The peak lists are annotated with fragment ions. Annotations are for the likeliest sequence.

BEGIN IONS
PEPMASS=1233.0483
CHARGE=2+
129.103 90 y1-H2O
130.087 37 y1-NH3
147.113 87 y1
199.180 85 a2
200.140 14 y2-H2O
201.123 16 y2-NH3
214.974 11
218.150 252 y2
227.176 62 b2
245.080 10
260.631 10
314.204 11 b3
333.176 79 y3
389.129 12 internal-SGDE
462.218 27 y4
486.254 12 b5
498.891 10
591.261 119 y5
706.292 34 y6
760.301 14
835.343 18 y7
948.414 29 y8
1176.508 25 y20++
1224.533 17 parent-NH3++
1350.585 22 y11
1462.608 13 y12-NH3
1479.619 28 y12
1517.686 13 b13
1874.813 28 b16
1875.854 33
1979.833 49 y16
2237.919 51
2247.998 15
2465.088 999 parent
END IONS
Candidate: ILSGDEEEIEMRDLEDEEDAK [confident]
Modified residues: none
Formula: C100H161N25O45S
Theoretical neutral mass: 2464.0799 Da
Precursor mass error: +0.9 ppm
Matched intensity: 93%
Bond coverage: 14 of 20
From protein: DNA-directed RNA polymerase subunit beta (rpoB, P37870)
Position in protein: 1144-1164
Protein's organism: Bacillus subtilis
Precursor neutral mass: 2464.082 Da
Order not fixed by the main ion series: G4-D5, E6-I9, M11-D13

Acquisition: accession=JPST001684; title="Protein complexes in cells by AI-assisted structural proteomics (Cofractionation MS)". The sample is from Bacillus subtilis subsp. subtilis str. 168. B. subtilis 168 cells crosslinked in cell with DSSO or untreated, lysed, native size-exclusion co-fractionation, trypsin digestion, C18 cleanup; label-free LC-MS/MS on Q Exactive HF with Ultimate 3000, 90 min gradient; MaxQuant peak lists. Recorded for this sample: strain: 168. Digestion was done with trypsin.